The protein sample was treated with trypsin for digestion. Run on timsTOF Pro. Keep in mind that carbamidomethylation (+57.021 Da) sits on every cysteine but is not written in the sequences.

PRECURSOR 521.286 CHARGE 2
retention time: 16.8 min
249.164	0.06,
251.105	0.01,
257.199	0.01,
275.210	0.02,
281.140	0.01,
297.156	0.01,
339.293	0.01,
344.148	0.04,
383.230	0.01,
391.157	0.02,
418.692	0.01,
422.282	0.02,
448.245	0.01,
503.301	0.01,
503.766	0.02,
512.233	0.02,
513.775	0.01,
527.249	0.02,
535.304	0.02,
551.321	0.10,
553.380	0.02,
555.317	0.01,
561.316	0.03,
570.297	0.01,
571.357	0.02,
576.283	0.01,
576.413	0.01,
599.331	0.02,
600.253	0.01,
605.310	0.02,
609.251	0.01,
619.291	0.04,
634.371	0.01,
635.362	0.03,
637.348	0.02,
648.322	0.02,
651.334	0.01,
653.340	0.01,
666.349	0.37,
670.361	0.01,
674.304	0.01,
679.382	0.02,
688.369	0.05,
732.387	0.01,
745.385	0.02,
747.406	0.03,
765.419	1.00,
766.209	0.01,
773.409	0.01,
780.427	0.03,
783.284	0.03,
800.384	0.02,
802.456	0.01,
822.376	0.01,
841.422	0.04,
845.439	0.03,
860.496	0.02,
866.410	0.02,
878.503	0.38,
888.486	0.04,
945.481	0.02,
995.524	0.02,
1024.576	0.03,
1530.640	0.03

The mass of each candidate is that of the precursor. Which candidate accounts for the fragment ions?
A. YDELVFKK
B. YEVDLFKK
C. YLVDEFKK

Option C, YLVDEFKK. Series b and y, matched ions: 3 for A, 3 for B and 6 for C.

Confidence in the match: secure, 99%
Ion assignments:
y2: 275.21
y3: 422.28
y4: 551.32
y5: 666.35
y6: 765.42
y7: 878.50
y2-H2O: 257.20
y6-H2O: 747.41
y7-H2O: 860.50
a2: 249.16
internal-VDE: 344.15